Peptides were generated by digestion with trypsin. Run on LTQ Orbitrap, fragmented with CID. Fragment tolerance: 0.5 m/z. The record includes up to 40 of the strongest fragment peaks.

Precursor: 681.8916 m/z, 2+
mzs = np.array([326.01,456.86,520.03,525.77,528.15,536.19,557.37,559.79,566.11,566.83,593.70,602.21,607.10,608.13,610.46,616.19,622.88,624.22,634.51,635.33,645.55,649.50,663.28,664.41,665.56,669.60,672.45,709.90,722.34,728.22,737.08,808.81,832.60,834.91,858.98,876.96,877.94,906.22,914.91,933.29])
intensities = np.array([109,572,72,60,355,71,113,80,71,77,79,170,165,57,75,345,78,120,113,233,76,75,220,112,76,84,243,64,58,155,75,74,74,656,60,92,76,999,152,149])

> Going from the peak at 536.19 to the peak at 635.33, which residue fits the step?
The gap is 99.14, which matches valine (V), residue mass 99.07.

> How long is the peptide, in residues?
Its length is 12 residues.

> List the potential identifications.
1. FM(+15.99)KIVSLAPEVL, probability 99%

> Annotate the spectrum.
b8 (906.22), y4 (456.86), y5 (528.15), b11^2+ (616.19), b5 (635.33), a5 (607.10), y7 (728.22), b4 (536.19), b6 (722.34)

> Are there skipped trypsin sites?
Yes; the enzyme missed 1, after K3.